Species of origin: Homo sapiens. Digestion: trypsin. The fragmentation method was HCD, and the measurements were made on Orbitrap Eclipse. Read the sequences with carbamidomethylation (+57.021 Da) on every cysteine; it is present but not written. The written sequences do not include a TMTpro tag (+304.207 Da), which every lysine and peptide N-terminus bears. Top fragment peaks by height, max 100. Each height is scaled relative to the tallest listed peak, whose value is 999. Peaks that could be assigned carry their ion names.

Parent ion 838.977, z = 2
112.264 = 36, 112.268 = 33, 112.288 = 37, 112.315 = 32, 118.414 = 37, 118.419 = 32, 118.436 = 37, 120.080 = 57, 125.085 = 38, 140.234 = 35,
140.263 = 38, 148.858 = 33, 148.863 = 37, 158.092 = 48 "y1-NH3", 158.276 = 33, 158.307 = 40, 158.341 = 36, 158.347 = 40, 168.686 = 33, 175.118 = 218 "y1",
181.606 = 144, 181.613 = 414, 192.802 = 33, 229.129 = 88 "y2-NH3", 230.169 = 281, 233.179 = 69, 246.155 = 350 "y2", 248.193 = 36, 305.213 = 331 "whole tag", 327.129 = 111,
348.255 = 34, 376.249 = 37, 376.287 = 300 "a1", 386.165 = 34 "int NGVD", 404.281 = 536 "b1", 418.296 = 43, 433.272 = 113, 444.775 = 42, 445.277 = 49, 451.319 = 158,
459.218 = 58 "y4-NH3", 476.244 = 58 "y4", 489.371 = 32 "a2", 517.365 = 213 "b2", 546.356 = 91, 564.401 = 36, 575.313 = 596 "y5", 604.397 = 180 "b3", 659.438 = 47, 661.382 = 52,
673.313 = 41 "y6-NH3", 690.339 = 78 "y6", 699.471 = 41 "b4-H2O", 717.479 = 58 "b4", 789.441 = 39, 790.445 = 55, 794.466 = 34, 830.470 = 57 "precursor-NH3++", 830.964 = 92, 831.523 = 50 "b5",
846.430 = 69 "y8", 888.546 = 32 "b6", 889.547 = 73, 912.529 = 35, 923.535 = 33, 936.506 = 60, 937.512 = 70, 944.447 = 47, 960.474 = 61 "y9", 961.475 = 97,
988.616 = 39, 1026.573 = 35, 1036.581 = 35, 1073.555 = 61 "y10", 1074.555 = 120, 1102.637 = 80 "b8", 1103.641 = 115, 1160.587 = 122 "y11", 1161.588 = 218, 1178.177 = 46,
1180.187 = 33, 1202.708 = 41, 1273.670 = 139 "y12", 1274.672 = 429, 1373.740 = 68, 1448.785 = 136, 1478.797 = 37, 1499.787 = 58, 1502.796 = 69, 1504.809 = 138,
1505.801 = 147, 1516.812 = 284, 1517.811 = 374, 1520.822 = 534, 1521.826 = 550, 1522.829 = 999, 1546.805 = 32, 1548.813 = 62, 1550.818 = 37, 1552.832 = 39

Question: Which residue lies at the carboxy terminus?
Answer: Arginine, i.e. R.

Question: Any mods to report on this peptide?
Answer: No modification to report.

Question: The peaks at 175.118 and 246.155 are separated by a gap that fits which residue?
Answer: Here the gap is 71.037, a match for alanine (A) with its residue mass of 71.037.

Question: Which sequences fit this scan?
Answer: VLSINGVDVTEAR, 99%
Probable second peptide in the scan: AAVDAGFVPNDMQVGQTGK (3+), giving y1 at 451.319, b3 at 546.356, b4 at 661.382, b6 at 789.441, y5 at 794.466, b7 at 936.506